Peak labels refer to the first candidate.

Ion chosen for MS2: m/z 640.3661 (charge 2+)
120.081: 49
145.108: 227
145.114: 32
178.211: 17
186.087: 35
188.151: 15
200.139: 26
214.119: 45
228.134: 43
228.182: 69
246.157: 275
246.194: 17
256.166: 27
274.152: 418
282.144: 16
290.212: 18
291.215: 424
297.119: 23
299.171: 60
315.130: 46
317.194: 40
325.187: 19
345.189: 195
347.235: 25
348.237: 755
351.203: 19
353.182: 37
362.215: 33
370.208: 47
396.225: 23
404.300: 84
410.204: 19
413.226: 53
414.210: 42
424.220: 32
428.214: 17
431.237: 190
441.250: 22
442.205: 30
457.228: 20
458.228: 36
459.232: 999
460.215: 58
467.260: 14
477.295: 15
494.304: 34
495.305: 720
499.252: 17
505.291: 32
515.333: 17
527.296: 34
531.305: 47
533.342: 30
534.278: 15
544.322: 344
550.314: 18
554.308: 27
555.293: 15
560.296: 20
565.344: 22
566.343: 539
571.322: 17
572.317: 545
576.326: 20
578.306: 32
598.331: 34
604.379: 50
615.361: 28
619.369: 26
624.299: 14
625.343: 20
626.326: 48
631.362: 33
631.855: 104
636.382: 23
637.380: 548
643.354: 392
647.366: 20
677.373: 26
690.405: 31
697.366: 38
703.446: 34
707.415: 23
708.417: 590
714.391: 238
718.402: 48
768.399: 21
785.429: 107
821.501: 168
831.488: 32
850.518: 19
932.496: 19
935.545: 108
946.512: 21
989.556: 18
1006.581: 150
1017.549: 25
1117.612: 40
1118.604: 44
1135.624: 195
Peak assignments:
120.081	immonium F
145.108	intact tag
186.087	internal AN
200.139	internal NL-CO
214.119	internal AAA
228.134	internal NL
246.157	a1
256.166	internal LAA
274.152	b1
291.215	y1
299.171	internal ANL
317.194	a2
345.189	b2
348.237	y2
370.208	internal ANLA
431.237	a3
442.205	b3-NH3
459.232	b3
477.295	y3-H2O
495.305	y3
544.322	a4
554.308	b4-H2O
555.293	b4-NH3
566.343	y4
572.317	b4
615.361	a5
625.343	b5-H2O
626.326	b5-NH3
631.362	precursor-H2O 2+
631.855	precursor-NH3 2+
637.380	y5
643.354	b5
697.366	b6-NH3
708.417	y6
714.391	b6
768.399	b7-NH3
785.429	b7
821.501	y7
932.496	b8
935.545	y8
989.556	y9-NH3
1006.581	y9
First choice: [+144.1021]-EANLAAAFGK[+144.1021]
Estimated confidence: high, 99%
Alternatives: -
Modified residues: an iTRAQ 4-plex tag on the N-terminus and an iTRAQ 4-plex tag on K10 | Formula: C52[13C]6H94N14[15N]2O16 | Theoretical neutral mass: 1278.7176 Da | Precursor error: +0.1 ppm | Matched intensity: 82% | Backbone bonds with an ion: 9 of 9 | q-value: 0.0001 | Source protein: Dihydrolipoyl dehydrogenase, mitochondrial (Dld, O08749) | Species: Mus musculus | Precursor neutral mass: 1278.718 Da | Order taken from the database: none

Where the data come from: The material is from Mus musculus. Conditions of this sample: material: sperm; itraq mix: Cmtm4 knockout and wild type. Protein digestion was performed with trypsin. Measurements were performed with Q Exactive as the instrument.